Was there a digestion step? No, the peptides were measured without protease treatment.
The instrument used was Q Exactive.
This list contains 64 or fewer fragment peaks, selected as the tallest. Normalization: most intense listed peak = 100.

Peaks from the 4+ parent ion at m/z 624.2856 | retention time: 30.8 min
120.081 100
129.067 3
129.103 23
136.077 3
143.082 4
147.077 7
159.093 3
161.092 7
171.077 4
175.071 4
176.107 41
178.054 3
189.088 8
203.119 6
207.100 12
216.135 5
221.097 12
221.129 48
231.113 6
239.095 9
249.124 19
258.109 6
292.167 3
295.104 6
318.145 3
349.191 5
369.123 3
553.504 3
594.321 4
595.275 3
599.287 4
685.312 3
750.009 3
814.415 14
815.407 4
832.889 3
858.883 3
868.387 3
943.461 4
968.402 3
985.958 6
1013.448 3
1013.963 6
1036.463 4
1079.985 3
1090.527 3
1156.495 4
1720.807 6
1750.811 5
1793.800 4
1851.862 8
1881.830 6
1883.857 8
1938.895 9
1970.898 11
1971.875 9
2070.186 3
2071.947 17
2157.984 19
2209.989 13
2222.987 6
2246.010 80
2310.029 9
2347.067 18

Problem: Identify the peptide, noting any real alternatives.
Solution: FTSSTSYNRGDSTFESKSYKMA
Estimated confidence: 99%
Could also be: nothing close

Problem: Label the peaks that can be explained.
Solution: Imm-F (120.081), Imm-Y (136.077), SS-CO internal (147.077), TS-CO internal (161.092), TS-H2O internal (171.077), SS internal (175.071), TS internal (189.088), SK internal (216.135), y2 (221.097), a2 (221.129), b2-H2O (231.113), b2 (249.124), YK internal (292.167), b3-H2O (318.145), y3 (349.191), y5 (599.287), y7 (814.415), y8 (943.461), y17^2 (985.958), y18^2 (1036.463), y19^2 (1079.985), y9 (1090.527), y15 (1720.807), y16 (1883.857), y17 (1970.898), y18 (2071.947), y20 (2246.010), y21 (2347.067)

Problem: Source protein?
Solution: Fibrinogen alpha chain (FGA, P02671), residues 583 to 604.

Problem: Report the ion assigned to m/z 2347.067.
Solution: The peak at m/z 2347.067 is assigned to y21, which represents the last 21 residues (TSSTSYNRGDSTFESKSYKMA), charge 1+.

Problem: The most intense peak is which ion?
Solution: You are looking at Imm-F at m/z 120.081, which corresponds to the immonium ion of phenylalanine.

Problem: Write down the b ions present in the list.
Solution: b2.